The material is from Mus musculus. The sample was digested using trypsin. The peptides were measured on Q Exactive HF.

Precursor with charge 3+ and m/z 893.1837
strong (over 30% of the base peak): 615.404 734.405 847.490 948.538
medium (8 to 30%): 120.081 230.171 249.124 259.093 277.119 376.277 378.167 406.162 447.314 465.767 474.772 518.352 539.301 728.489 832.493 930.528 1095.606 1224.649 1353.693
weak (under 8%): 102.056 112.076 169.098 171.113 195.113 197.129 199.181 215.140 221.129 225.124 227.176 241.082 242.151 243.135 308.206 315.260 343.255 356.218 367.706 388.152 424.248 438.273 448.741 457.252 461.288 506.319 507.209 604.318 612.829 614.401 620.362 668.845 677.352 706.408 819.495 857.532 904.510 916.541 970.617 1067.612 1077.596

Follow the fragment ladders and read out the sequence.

With m/z 893.1837 and charge 3+, the precursor has a neutral mass of 2676.529 Da.

The y-ion series, read from the C-terminus, with a start of 19.018 (water plus a proton):
y1 376.277: +357.259 = K(+229.16)
y2 447.314: +71.037 = A
y3 518.352: +71.038 = A
y4 615.404: +97.052 = P
y5 728.489: +113.085 = L/I
y6 857.532: +129.043 = E
y7 970.617: +113.085 = L/I
Subtracting the last y ion from MH+: 1706.92 = a gap that this step does not resolve

Take a proton (1.007) as the start and read the b series from the N-terminus:
b1 343.255: +342.248 = L/I with the terminal +229.16
b2 506.319: +163.064 = Y
b3 620.362: +114.043 = N
b4 734.405: +114.043 = N
b5 847.490: +113.085 = L/I
b6 948.538: +101.048 = T
b7 1095.606: +147.068 = F
b8 1224.649: +129.043 = E
b9 1353.693: +129.044 = E

The complement of y 970.617 lies 354.23 from b 1353.693: a gap that this step does not resolve

Sequence with mass gaps: (tmt)-LYNNLTFEE{354.23}LELPAAK(tmt). Any L could be I.

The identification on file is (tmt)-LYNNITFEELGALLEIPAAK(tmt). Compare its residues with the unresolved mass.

LGAL weighs 354.227, for the gap of 354.23.
Calculated mass 2676.514 Da; observed 2676.529 Da.

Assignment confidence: 99%
Fragment matches: 102.056 -> immonium E | 120.081 -> immonium F | 169.098 -> internal PA | 171.113 -> internal LG | 197.129 -> internal IT-H2O | 199.181 -> internal LL-CO | 215.140 -> internal IT | 221.129 -> internal TF-CO | 225.124 -> internal EL-H2O | 227.176 -> internal LL | 230.171 -> intact tag | 241.082 -> internal EE-H2O | 242.151 -> internal LGA | 243.135 -> internal EL | 249.124 -> internal TF | 259.093 -> internal EE | 277.119 -> internal FE | 308.206 -> y4(2+) | 315.260 -> a1 | 343.255 -> b1 | 356.218 -> internal LLE | 376.277 -> y1 | 378.167 -> internal TFE | 388.152 -> internal FEE-H2O | 406.162 -> internal FEE | 447.314 -> y2 | 506.319 -> b2 | 507.209 -> internal TFEE | 518.352 -> y3 | 615.404 -> y4 | 620.362 -> b3 | 706.408 -> a4 | 728.489 -> y5 | 734.405 -> b4 | 819.495 -> a5 | 847.490 -> b5 | 857.532 -> y6 | 930.528 -> b6-H2O | 948.538 -> b6 | 970.617 -> y7 | 1067.612 -> a7 | 1077.596 -> b7-H2O | 1095.606 -> b7 | 1224.649 -> b8 | 1353.693 -> b9